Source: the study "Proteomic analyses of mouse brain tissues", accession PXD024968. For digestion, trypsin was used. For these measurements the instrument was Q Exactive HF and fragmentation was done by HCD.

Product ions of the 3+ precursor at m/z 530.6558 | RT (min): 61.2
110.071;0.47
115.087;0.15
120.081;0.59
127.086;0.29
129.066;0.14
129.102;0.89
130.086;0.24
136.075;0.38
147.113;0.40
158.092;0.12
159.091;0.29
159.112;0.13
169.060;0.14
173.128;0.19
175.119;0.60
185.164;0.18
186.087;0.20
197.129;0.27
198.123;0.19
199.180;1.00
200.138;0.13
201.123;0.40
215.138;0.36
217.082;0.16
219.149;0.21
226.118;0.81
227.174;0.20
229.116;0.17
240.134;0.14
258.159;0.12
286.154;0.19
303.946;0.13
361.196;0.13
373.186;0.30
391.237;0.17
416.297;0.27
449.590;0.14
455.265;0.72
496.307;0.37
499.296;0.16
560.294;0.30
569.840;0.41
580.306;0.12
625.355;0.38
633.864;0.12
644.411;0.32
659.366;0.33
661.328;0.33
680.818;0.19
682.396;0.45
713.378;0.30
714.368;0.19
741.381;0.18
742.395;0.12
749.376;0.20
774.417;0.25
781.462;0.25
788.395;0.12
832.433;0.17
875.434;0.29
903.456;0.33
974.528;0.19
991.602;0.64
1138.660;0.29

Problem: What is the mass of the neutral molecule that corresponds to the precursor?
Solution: 1588.946 Da, obtained as 3 × (m/z − 1.00728).

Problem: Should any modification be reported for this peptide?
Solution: No modification to report.

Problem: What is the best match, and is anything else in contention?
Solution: LLPQFPLHLDKIR (99%)

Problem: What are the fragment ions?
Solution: 110.071 is imm(H); 120.081 is imm(F); 158.092 is y1-NH3; 175.119 is y1; 199.180 is a2; 200.138 is y3-NH3 2+; 227.174 is b2; 373.186 is internal PQF; 391.237 is y6 2+; 416.297 is y3; 455.265 is y11 3+; 496.307 is y8 2+; 569.840 is y9 2+; 625.355 is y10-NH3 2+; 633.864 is y10 2+; 644.411 is y5; 682.396 is y11 2+; 781.462 is y6; 991.602 is y8; 1138.660 is y9